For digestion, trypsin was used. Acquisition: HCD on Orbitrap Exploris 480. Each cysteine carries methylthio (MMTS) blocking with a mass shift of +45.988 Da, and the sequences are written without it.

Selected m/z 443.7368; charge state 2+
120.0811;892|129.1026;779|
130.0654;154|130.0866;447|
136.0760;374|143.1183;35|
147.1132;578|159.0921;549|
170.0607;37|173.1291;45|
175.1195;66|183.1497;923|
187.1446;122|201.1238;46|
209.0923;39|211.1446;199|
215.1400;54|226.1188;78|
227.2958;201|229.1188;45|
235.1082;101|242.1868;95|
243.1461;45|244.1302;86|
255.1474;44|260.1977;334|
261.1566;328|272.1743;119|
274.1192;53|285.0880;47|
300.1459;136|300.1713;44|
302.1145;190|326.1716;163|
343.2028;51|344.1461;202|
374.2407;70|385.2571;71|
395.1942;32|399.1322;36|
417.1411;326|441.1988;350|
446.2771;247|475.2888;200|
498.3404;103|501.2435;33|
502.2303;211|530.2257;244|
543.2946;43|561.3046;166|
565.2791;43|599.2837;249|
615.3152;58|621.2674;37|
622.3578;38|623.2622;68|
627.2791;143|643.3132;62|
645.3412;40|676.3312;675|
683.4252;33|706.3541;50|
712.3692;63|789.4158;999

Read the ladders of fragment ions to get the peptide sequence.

Converting the precursor at m/z 443.7368 (2+) to neutral mass gives 885.459 Da.

The y series is read from the C-terminus and starts from water plus a proton (19.018):
y1 147.1132: +128.0954 = K
y2 260.1977: +113.0845 = L/I
y3 446.2771: +186.0794 = W
y4 561.3046: +115.0275 = D
y5 676.3312: +115.0266 = D
y6 789.4158: +113.0846 = L/I
From the final y ion to the whole peptide (MH+): 97.05 = P

b series | from N-terminus | start H+ (1.007):
b2 211.1446: +210.1373 = a gap (could be L/I + P, in either order)
b3 326.1716: +115.0270 = D
b4 441.1988: +115.0272 = D
b5 627.2791: +186.0803 = W
What is left from the last b ion to MH+ less water: 241.18 = a gap (could be K + L/I, in either order)

The matching sequence is PLDDWLK, which has a calculated mass of 885.460 Da. These steps cannot tell L from I.

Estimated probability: 0.99
Labelled peaks: y6 = 789.4158, a2 = 183.1497, y1-H2O = 129.1026, y5 = 676.3312, y1 = 147.1132, W immonium = 159.0921, y1-NH3 = 130.0866, b4 = 441.1988, y2 = 260.1977, internal DDW = 417.1411, a5 = 599.2837, y3 = 446.2771, internal LDDW = 530.2257, internal LDD = 344.1461, b2 = 211.1446, internal DW = 302.1145, y4 = 561.3046, b3 = 326.1716, b5 = 627.2791, internal WL-CO = 272.1743, y2-H2O = 242.1868, internal DW-CO = 274.1192, internal LD-CO = 201.1238, internal LD = 229.1188, internal WL = 300.1713, y4-H2O = 543.2946